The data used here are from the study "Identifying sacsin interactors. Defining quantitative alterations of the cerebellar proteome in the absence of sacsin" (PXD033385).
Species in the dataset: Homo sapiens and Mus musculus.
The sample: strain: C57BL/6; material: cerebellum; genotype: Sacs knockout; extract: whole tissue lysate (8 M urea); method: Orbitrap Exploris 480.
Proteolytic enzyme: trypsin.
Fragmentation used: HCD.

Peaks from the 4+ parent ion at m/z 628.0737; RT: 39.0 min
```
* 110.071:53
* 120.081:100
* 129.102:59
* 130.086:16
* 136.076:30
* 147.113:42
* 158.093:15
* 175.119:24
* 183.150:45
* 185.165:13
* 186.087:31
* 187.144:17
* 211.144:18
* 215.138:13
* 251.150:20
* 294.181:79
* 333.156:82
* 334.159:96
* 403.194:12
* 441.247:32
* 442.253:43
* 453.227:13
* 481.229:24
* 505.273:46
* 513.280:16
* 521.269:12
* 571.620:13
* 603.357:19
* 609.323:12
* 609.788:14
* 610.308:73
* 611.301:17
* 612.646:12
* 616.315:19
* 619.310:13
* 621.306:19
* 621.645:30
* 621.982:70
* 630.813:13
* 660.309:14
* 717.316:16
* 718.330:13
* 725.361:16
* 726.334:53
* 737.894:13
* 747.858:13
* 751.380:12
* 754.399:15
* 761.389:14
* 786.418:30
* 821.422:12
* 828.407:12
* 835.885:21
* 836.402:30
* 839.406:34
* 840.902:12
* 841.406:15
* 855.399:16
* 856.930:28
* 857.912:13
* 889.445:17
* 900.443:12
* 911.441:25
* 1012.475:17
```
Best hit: LTPIPSTSPNLQAYHQGNTQVSR
Conf.: 90%
Mods: none | Elemental formula: C108H173N33O36 | Precursor error: -2.5 ppm | Matched intensity: 19% | Backbone bonds with an ion: 8 of 22 | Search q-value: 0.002 | Observed mass: 2508.266 Da | Order not shown by the fragments: L1-T2, P3-T7, P9-N10, L11-Q12, A13-H15, G17-S22
Fragment matches:
```
* 110.071:53 Imm-H
* 120.081:100 unknown
* 129.102:59 unknown
* 130.086:16 unknown
* 136.076:30 Imm-Y
* 147.113:42 unknown
* 158.093:15 y1-17
* 175.119:24 y1
* 183.150:45 unknown
* 185.165:13 unknown
* 186.087:31 unknown
* 187.144:17 a2
* 211.144:18 unknown
* 215.138:13 b2
* 251.150:20 unknown
* 294.181:79 b3-18
* 333.156:82 unknown
* 334.159:96 unknown
* 403.194:12 unknown
* 441.247:32 unknown
* 442.253:43 unknown
* 453.227:13 unknown
* 481.229:24 unknown
* 505.273:46 unknown
* 513.280:16 unknown
* 521.269:12 unknown
* 571.620:13 y15^3
* 603.357:19 unknown
* 609.323:12 unknown
* 609.788:14 unknown
* 610.308:73 unknown
* 611.301:17 unknown
* 612.646:12 unknown
* 616.315:19 unknown
* 619.310:13 unknown
* 621.306:19 unknown
* 621.645:30 unknown
* 621.982:70 unknown
* 630.813:13 y11^2
* 660.309:14 unknown
* 717.316:16 unknown
* 718.330:13 unknown
* 725.361:16 unknown
* 726.334:53 unknown
* 737.894:13 unknown
* 747.858:13 unknown
* 751.380:12 y13^2
* 754.399:15 unknown
* 761.389:14 y7
* 786.418:30 unknown
* 821.422:12 unknown
* 828.407:12 unknown
* 835.885:21 unknown
* 836.402:30 unknown
* 839.406:34 unknown
* 840.902:12 unknown
* 841.406:15 unknown
* 855.399:16 unknown
* 856.930:28 y15^2
* 857.912:13 unknown
* 889.445:17 y8
* 900.443:12 y16^2
* 911.441:25 unknown
* 1012.475:17 unknown
```